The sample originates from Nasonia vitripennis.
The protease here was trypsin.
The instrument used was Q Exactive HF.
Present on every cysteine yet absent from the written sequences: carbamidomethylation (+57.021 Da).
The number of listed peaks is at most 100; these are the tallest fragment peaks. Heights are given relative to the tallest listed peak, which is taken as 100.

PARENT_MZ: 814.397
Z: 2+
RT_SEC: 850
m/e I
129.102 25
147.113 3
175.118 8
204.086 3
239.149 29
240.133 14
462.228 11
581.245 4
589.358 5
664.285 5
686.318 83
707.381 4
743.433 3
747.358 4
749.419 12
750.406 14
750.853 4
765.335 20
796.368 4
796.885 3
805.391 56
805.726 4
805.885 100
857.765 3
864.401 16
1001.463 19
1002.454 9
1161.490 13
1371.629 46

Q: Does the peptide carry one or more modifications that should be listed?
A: No.

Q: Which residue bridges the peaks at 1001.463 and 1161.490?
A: The step is 160.027; cysteine (C) with carbamidomethylation has residue mass 160.031 and matches it.

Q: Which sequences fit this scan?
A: QKPLCHVTSDETGR (confidence 0.99)

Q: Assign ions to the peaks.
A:
- 175.118: y1
- 462.228: y4
- 664.285: y6
- 765.335: y7
- 864.401: y8
- 1001.463: y9
- 1161.490: y10
- 581.245: y10++
- 1371.629: y12
- 686.318: y12++
- 239.149: b2-H2O
- 240.133: b2-NH3
- 747.358: b6-NH3
- 805.391: p-H2O++
- 805.885: p-NH3++

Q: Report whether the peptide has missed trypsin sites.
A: None were missed.

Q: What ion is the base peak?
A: The peak at m/z 805.885 comes from p-NH3++, that is, the whole peptide after loss of ammonia.